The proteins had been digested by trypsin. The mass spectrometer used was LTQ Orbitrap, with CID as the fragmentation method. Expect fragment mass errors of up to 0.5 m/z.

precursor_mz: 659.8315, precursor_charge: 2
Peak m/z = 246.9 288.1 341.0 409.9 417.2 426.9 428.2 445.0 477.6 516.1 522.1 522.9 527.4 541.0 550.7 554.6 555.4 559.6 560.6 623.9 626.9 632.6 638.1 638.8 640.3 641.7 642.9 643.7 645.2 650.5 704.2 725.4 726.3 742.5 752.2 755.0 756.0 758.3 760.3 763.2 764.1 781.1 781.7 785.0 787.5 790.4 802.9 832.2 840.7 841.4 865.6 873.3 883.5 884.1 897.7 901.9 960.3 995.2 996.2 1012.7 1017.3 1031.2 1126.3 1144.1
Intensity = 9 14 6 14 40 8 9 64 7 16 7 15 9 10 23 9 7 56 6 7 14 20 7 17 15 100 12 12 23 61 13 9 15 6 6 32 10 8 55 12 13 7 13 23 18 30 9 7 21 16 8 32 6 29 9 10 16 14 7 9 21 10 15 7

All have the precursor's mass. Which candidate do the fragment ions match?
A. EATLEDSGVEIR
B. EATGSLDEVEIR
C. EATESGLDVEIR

B

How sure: very high
Fragment matches: 650.5 precursor-H2O++ | 559.6 y(10)++ | 760.3 y(6) | 417.2 y(3) | 873.3 y(7) | 645.2 y(5) | 1017.3 y(9) | 516.1 y(4) | 960.3 y(8) | 1126.3 b(11)-H2O | 288.1 y(2) | 1031.2 b(10) | 428.2 b(5)-H2O or y(7)-H2O++ | 341.0 b(4)-H2O